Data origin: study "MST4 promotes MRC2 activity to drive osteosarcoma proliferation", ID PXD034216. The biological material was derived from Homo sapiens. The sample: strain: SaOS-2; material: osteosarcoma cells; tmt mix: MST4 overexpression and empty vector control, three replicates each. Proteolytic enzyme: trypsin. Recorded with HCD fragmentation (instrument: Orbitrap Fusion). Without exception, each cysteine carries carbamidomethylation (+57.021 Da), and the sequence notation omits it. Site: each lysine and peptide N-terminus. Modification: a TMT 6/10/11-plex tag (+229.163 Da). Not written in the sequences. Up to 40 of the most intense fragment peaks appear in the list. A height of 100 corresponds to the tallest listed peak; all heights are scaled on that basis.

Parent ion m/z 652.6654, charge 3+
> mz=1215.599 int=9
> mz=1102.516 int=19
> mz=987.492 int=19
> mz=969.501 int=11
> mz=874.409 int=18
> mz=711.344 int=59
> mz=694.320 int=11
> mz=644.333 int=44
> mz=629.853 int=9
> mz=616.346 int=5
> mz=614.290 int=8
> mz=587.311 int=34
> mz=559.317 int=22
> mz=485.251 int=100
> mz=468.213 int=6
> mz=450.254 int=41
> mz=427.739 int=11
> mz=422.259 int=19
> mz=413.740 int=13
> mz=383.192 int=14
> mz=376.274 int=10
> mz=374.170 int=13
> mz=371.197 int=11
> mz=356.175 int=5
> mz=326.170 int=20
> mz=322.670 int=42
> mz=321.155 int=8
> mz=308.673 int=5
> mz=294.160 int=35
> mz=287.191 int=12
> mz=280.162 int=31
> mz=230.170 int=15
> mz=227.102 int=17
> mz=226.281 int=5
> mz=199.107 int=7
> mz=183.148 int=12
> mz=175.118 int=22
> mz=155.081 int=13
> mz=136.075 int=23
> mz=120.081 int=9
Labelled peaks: 175.118 y(1) +R, 485.251 y(3) +FY, 614.290 y(4) +E, 711.344 y(5) +P, 356.175 y(5)²⁺, 874.409 y(6) +Y, 987.492 y(7) +L, 1102.516 y(8) +D, 1215.599 y(9) +L, 287.191 b(1) +G, 450.254 b(2) +Y, 587.311 b(3) +H, 294.160 b(3)²⁺, 644.333 b(4) +G, 322.670 b(4)²⁺, 371.197 b(5)²⁺ +P, 427.739 b(6)²⁺ +L, 969.501 b(7) +D, 321.155 y(2)-NH3, 694.320 y(5)-NH3, 422.259 a(2), 559.317 a(3), 155.081 int GP, 199.107 int PE-CO, 227.102 int PE, 326.170 int PLD, 374.170 int PEF, 383.192 int GPLD, 120.081 F immonium, 136.075 Y immonium, 230.170 cleaved tag
Suggested sequence: GYHGPLDLYPEFYR
Confidence in the match: high
Mods: only the fixed ones | Theoretical neutral mass: 1954.9780 Da | Error: -1.9 ppm | Intensity explained: 88% | Backbone bonds with an ion: 12 of 13 | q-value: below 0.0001 | Order not fixed by the main ion series: F12-Y13